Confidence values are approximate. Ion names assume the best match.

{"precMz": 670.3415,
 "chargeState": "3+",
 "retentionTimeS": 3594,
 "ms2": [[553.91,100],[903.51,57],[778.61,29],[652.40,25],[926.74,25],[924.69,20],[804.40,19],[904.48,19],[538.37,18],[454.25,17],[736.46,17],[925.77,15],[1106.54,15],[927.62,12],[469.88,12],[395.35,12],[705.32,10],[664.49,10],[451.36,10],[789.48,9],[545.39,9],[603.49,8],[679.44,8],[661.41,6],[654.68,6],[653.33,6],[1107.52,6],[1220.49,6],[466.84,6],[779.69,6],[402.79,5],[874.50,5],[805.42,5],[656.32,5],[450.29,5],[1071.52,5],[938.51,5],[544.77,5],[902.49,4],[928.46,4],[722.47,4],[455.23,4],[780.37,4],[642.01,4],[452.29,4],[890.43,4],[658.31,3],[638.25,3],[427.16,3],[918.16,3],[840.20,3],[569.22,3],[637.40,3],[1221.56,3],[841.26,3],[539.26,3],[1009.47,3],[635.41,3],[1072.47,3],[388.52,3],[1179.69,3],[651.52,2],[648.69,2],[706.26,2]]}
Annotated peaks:
- y4^2+, 395.35
- y1, 451.36
- b1, 454.25
- b1 13C, 455.23
- y5^2+, 469.88
- y2, 538.37
- y2 13C, 539.26
- y7^2+, 553.91
- y8^2+, 603.49
- y3-17, 635.41
- y3, 652.40
- y3 13C, 653.33
- parent-18^3+, 664.49
- b10^2+, 679.44
- b4, 705.32
- b4 13C, 706.26
- b11^2+, 736.46
- y12^2+, 778.61
- y4, 789.48
- b5, 804.40
- b5 13C, 805.42
- b6, 903.51
- b6 13C, 904.48
- y5, 938.51
- y6, 1009.47
- b8, 1071.52
- b8 13C, 1072.47
- y7, 1106.54
- y7 13C, 1107.52
- b9, 1220.49
- b9 13C, 1221.56
Proposed peptides:
  [+304.2071]-C[+45.9877]PPGVVPAC[+45.9877]HNSK[+304.2071] [0.99]
Calculated monoisotopic mass: 2008.0012 Da
Error: +0.7 ppm
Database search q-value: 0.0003
Source protein: Fatty acid synthase (FASN, P49327)
Precursor neutral mass: 2008.003 Da
Residues the ladder does not order: P2-G4

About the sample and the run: Origin (species): Homo sapiens. Experimental condition: strain: neuroblastoma cell line expressing inducible ALK-BirA*; material: cells; extract: streptavidin pull-down of biotinylated proteins. Peptides were generated by digestion with trypsin. The instrument was Orbitrap Fusion Lumos, and the fragmentation method was CID. Fragment masses are of low resolution, good to about 0.5 m/z.